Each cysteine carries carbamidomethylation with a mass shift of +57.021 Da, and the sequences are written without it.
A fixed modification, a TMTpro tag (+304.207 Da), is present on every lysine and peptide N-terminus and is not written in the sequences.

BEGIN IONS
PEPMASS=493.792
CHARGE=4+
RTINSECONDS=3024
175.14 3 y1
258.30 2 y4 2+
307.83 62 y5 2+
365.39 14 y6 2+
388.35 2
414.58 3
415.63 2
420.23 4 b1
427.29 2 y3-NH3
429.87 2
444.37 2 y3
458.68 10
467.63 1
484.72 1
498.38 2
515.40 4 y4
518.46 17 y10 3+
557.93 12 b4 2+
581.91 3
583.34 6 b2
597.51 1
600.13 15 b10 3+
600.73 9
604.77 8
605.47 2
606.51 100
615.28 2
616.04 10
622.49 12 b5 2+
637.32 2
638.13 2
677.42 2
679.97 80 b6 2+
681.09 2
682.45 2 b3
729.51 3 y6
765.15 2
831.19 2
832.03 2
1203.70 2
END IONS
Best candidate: DYVKEDVAIRR, 0.99
PTMs: only the fixed ones; Elemental formula: C75[13C]14H148N20[15N]4O25; Cleavages seen: 9 of 10; Species: Streptomyces venezuelae; Precursor neutral mass: 1971.139 Da; Stretches of unproven order: I9-R10

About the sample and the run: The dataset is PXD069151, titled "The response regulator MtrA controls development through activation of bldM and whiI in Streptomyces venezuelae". Organism: Streptomyces venezuelae. Recorded for this sample: strain: NRRL B-65442; material: mycelium from agar colonies; time: 5 days; mixed channels: wild type and mtrA deletion, each on MYM agar and R2YE agar; genome: NZ_CP018074.1. Protease used: trypsin. The fragmentation method was CID, and the measurements were made on Orbitrap Eclipse. Fragment m/z values are accurate only to about 0.5.